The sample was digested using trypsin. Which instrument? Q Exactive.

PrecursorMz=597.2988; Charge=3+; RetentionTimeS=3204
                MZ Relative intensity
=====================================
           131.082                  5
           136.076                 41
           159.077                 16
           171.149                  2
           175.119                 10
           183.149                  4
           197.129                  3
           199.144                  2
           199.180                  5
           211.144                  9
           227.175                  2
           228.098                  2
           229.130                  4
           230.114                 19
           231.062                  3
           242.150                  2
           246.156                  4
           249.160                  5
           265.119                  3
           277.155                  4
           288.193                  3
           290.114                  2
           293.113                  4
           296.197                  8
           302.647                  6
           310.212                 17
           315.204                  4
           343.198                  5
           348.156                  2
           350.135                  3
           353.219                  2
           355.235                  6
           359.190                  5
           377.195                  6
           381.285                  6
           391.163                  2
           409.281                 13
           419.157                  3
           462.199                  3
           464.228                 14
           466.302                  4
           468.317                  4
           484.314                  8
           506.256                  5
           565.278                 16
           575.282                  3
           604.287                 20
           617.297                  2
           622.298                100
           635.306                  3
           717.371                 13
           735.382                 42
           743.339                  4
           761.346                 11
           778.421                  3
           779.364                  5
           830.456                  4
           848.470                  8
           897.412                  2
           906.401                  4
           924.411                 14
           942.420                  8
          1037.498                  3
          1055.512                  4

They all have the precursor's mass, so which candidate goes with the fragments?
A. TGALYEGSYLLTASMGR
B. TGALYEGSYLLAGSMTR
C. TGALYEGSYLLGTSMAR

It's C: TGALYEGSYLLGTSMAR. Count the b and y ions that match: 12 for A, 12 for B and 16 for C.

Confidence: 0.99
Peaks accounted for: 131.082 a2, 136.076 Y immonium, 159.077 b2, 175.119 y1, 199.180 int LL-28, 227.175 int LL, 229.130 y2-17, 230.114 b3, 242.150 int GAL, 246.156 y2, 249.160 int LY-28, 265.119 int YE-28, 277.155 int LY, 290.114 int SMA, 293.113 int YE, 302.647 y6-18^2+, 315.204 a4, 343.198 b4, 350.135 int YEG, 359.190 y7-18^2+, 377.195 y3, 391.163 int TSMA, 464.228 y4, 506.256 b5, 565.278 y5, 604.287 y6-18, 617.297 b6-18, 622.298 y6, 635.306 b6, 717.371 y7-18, 735.382 y7, 761.346 b8-18, 779.364 b8, 830.456 y8-18, 848.470 y8, 924.411 b9-18, 942.420 b9, 1037.498 b10-18, 1055.512 b10